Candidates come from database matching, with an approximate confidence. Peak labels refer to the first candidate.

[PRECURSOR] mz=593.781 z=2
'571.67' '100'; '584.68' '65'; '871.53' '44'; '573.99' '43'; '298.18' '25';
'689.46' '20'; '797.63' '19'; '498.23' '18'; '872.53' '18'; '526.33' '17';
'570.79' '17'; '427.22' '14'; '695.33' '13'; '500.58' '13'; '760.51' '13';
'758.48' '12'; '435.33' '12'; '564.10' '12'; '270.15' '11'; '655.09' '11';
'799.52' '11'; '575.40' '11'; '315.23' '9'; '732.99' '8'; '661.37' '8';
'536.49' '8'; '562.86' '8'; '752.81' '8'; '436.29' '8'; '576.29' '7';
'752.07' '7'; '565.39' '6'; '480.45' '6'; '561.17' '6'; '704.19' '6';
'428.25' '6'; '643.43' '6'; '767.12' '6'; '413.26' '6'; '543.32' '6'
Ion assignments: {"584.68": "prec-H2O(2+)", "298.18": "b2", "689.46": "y5", "498.23": "b4", "526.33": "y4", "427.22": "b3", "760.51": "y6", "270.15": "a2", "661.37": "b5", "643.43": "b5-H2O", "413.26": "y3"}
Peptide call: [Gln->pyro-Glu]-QWEAYIEHK
Match confidence: almost certain
Elemental formula: C56H75N13O16
Calculated monoisotopic mass: 1185.5455 Da
Explained intensity: 32%
Bonds covered: 5 of 8
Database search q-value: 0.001
Protein: Formate dehydrogenase (BAE30_07345, A0A1E7YWK7)
Neutral mass: 1185.547 Da
Order not shown by the fragments: Q1-W2, E7-K9

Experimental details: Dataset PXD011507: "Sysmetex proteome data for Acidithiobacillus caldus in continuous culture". The sample originates from Acidithiobacillus caldus. Sample details: strain: DSM 8584; genome: GCF_000175575.2; setting: axenic continuous culture, 38 °C; medium: Mackintosh basal salt medium with 5 mM potassium tetrathionate, pH 2.0. The peptides result from digestion with trypsin. The instrument in this experiment was LTQ Orbitrap Elite; ions were fragmented by CID. MS2 resolution: low (0.5 m/z tolerance).